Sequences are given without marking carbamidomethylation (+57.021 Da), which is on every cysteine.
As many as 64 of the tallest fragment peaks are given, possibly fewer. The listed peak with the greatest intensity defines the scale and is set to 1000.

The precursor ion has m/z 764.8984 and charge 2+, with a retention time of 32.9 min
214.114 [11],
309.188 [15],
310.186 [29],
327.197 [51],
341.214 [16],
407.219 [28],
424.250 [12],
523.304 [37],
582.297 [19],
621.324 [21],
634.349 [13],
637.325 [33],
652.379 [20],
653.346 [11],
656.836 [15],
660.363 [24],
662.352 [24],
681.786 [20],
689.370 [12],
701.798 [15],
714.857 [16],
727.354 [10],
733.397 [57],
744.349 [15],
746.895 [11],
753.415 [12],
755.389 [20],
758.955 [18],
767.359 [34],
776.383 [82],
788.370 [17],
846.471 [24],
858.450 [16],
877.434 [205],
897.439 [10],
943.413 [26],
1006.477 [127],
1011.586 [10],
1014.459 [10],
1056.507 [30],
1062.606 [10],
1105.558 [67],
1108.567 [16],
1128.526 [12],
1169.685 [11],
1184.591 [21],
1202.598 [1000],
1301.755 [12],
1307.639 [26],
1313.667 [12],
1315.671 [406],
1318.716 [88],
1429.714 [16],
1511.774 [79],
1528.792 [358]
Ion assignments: b2 at 214.114, b3-H2O at 309.188, b3 at 327.197, b4-NH3 at 407.219, b4 at 424.250, b6-H2O at 634.349, b6 at 652.379, y5 at 689.370, b7 at 753.415, y6 at 776.383, y7 at 877.434, y8 at 1006.477, y9 at 1105.558, y10-H2O at 1184.591, y10 at 1202.598, y11 at 1315.671, y12 at 1429.714, p at 1528.792
Putative peptide: VNLPVETSWQDLK (secure)
PTMs: none
Monoisotopic mass: 1527.7933 Da
Share of listed intensity explained: 74%
Backbone bonds with an ion: 8 of 12
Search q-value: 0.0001
From protein: RRM domain-containing protein (PDIGIT_LOCUS13153, A0A9W4URW9)
Taxon: Periconia digitata
Neutral mass: 1527.782 Da
Cleavage: one end was not made by the enzyme
Order taken from the database: W9-K13

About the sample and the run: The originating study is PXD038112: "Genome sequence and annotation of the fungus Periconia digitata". Derived from Periconia digitata. The sample: strain: Y3 (CNCM I-4278); material: mycelium. The digesting enzyme was trypsin. Spectrometer: timsTOF Pro.